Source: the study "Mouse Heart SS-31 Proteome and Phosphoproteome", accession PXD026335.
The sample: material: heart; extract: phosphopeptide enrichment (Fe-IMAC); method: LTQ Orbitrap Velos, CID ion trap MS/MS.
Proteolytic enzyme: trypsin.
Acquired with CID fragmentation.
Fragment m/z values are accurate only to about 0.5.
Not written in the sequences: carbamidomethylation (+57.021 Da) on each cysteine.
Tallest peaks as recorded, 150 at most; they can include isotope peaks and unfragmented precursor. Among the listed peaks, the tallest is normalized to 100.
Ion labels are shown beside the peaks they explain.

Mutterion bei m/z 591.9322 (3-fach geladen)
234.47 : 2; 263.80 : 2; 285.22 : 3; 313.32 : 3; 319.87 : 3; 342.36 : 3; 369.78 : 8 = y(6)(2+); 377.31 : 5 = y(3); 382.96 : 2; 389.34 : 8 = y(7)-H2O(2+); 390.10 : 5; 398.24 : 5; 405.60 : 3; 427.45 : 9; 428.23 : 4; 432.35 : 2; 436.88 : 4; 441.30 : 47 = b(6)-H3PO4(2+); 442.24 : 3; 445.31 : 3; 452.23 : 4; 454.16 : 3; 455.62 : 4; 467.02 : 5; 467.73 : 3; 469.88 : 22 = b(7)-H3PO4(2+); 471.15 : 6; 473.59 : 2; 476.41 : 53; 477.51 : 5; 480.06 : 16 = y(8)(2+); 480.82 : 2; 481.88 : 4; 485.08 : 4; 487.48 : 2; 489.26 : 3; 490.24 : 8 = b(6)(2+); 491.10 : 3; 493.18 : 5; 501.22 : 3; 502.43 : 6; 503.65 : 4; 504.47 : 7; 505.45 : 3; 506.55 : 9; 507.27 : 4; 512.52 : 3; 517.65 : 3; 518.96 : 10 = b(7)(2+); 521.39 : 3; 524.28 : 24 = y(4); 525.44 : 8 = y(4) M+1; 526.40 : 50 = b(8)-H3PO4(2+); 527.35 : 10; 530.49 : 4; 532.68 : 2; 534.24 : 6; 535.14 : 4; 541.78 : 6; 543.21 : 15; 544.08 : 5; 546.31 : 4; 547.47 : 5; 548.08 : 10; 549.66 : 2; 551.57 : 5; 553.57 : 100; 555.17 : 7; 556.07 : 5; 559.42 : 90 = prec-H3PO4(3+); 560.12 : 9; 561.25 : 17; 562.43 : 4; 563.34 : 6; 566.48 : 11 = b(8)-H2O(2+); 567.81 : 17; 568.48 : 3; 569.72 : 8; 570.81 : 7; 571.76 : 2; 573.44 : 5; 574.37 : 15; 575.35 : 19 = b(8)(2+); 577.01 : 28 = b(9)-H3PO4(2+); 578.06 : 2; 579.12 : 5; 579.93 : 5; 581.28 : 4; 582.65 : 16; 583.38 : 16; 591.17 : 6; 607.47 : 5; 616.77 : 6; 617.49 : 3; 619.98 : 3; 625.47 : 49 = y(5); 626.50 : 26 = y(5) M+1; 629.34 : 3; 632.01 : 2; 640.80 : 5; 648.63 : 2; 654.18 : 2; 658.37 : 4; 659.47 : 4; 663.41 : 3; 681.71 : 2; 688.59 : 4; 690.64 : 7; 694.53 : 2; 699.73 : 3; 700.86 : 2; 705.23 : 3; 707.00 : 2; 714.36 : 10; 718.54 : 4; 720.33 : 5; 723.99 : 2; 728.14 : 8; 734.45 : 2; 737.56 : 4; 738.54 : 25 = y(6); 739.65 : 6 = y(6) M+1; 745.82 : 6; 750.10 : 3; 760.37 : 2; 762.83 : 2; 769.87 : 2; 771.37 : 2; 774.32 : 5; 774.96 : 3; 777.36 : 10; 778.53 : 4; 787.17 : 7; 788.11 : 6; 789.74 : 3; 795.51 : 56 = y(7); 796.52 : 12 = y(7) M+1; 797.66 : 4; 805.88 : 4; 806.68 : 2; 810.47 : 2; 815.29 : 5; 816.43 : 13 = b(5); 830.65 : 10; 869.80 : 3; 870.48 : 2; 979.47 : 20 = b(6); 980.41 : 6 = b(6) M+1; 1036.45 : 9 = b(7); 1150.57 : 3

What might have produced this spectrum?
YRWT(+79.97)EYGLTFTEK
Match probability: 99%

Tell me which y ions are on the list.
y3, y4, y5, y6, y7 and y8.

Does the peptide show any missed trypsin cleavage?
Missed after R2; count 1.

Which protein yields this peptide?
Non-selective voltage-gated ion channel VDAC1 (Vdac1, Q60932), residues 75 to 87.

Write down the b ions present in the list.
b5, b6, b7 and b8.